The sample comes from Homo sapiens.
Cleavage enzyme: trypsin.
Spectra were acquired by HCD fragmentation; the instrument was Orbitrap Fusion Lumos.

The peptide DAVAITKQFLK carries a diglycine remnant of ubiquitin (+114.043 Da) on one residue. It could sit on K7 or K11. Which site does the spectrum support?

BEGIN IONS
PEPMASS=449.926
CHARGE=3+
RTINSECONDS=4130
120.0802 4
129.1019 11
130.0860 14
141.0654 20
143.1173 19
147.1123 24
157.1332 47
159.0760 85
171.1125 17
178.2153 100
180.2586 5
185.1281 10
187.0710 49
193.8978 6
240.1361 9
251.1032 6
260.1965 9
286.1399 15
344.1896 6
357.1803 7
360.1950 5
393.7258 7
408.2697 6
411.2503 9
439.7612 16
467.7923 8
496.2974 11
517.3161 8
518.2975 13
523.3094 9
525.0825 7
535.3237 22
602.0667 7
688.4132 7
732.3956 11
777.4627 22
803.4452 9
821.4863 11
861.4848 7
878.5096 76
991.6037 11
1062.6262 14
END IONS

K7 is the modified position, so the peptide reads DAVAITK(gg)QFLK. With the modification on K7 there is a fit to y1 at 147.1123, y2 at 260.1965 and y4 at 535.3237; with it on K11 there is not.

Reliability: confident, 99%
Fragment annotation:
159.0760  a2
878.5096  y6
187.0710  b2
157.1332  internal AI-CO
147.1123  y1
777.4627  y5
535.3237  y4
143.1173  internal AV-CO
171.1125  internal AV
439.7612  y6(2+)
286.1399  b3
130.0860  y1-NH3
1062.6262  y8
518.2975  y4-NH3
129.1019  y1-H2O
496.2974  y7(2+)
991.6037  y7
185.1281  internal AI
260.1965  y2
523.3094  y8-NH3(2+)
517.3161  y4-H2O
861.4848  y6-NH3
357.1803  b4
120.0802  imm. F